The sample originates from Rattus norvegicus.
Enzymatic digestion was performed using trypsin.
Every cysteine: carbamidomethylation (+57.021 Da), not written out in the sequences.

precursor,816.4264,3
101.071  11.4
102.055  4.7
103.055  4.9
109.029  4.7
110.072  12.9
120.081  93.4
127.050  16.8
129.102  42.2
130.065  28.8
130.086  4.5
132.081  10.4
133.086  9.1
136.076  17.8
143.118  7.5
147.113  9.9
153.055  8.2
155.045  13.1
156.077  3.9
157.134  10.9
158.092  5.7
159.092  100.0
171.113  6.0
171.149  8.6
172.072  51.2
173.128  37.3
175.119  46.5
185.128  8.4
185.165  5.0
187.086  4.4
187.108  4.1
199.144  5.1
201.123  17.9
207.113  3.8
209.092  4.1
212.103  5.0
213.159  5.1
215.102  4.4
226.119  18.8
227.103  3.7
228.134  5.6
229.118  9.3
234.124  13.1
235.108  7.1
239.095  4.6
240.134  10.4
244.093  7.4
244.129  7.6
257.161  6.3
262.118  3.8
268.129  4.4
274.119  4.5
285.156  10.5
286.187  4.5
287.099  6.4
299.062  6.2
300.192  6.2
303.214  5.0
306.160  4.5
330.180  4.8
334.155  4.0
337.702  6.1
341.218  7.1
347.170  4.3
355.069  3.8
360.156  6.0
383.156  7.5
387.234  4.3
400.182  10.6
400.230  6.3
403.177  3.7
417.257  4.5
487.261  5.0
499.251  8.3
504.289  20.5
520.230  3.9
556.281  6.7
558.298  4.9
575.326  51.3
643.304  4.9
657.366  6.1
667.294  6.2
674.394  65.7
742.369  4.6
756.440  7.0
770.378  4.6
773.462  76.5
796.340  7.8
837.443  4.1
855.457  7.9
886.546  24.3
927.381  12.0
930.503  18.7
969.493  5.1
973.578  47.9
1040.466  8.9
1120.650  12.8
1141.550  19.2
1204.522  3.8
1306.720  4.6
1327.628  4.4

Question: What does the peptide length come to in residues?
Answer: 22 residues long.

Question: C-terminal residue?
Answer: Arginine, R.

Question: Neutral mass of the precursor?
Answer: Multiplying (m/z − 1.00728) by 3 gives a neutral mass of 2446.257 Da.

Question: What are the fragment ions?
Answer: 175.119 [y1], 303.214 [y2], 417.257 [y3], 504.289 [y4], 575.326 [y5], 674.394 [y6], 337.702 [y6^2], 773.462 [y7], 387.234 [y7^2], 886.546 [y8], 973.578 [y9], 1120.650 [y10], 1306.720 [y11], 172.072 [b2], 285.156 [b3], 400.182 [b4], 499.251 [b5], 742.369 [b7], 855.457 [b8], 969.493 [b9], 1141.550 [b11], 1327.628 [b12], 158.092 [y1-17], 286.187 [y2-17], 400.230 [y3-17], 487.261 [y4-17], 558.298 [y5-17], 657.366 [y6-17], 756.440 [y7-17], 155.045 [b2-17], 268.129 [b3-17], 383.156 [b4-17], 837.443 [b8-18], 257.161 [a3], 143.118 [VA-28 internal], 171.113 [VA internal], 171.149 [VV-28 internal], 173.128 [SI-28 internal], 185.165 [IV-28 internal], 187.108 [DV-28 internal], 199.144 [VV internal], 201.123 [SI internal], 207.113 [FS-28 internal], 213.159 [IV internal], 215.102 [DV internal], 228.134 [NL internal], 229.118 [LD internal], 235.108 [FS internal], 244.129 [DK internal], 287.099 [NGD internal], 300.192 [SIV internal], 306.160 [WF-28 internal], 334.155 [WF internal], 120.081 [imm(F)], 159.092 [imm(W)]

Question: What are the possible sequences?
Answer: GNLDVDKLNGDWFSIVVASNKR
Reliability: 0.99

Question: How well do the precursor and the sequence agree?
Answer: The m/z calculates to 816.4274, so the error is -1.3 ppm.

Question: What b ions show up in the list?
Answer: b2, b3, b4, b5, b7, b8, b9, b11 and b12.

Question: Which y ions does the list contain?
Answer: y1, y2, y3, y4, y5, y6, y7, y8, y9, y10 and y11.

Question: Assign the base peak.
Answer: The peak at m/z 159.092 belongs to imm(W), i.e. the immonium ion of tryptophan.